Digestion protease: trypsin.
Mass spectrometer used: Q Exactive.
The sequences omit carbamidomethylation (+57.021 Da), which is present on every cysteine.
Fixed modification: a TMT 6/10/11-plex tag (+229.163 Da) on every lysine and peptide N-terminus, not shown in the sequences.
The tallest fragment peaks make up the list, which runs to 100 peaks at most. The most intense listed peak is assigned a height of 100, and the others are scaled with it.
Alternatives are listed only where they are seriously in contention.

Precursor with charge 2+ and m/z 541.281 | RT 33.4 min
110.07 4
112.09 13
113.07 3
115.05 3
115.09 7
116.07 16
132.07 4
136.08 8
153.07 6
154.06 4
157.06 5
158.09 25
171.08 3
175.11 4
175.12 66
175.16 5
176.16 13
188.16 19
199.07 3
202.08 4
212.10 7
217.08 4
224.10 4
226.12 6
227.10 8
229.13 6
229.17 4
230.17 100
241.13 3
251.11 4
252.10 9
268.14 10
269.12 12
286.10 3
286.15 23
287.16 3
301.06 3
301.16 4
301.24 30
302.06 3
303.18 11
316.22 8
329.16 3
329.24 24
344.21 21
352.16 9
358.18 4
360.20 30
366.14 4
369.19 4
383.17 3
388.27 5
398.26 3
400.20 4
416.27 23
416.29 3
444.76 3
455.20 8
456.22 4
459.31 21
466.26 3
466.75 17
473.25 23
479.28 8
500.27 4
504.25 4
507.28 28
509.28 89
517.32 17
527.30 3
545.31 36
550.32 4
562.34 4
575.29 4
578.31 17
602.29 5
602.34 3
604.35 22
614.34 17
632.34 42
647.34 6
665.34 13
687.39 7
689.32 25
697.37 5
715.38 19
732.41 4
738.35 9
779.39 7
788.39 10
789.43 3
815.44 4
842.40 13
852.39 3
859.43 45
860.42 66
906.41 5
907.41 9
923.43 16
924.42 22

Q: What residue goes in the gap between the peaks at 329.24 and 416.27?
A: The spacing comes out at 87.03. That corresponds to serine (S), residue mass 87.03.

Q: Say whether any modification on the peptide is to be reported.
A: Yes. The peptide carries the following: oxidation on M5.

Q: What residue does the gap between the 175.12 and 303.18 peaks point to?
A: The gap comes to 128.06. The residue that fits is glutamine (Q), residue mass 128.06.

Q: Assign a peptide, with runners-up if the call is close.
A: VSESM[+15.9949]QR
Confidence in the match: 98%
Lower-ranked matches: none found

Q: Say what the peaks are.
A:
imm R-NH3 112.09
y1-NH3 158.09
y1 175.12
tag ion 230.17
y4 2+ 269.12
y2-NH3 286.15
a1 301.24
y2 303.18
b1 329.24
a2 388.27
b2-H2O 398.26
b2 416.27
y4-CH4SO 473.25
precursor-CH4SO 2+ 509.28
a3 517.32
b3-H2O 527.30
b3 545.31
y5-CH4SO 602.29
a4 604.35
b4-H2O 614.34
b4 632.34
y6-CH4SO 689.32
b5-CH4SO 715.38

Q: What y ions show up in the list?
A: y1, y2 and y4.

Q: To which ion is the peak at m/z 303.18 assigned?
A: m/z 303.18, ion y2, the last 2 residues (QR), charge 1+.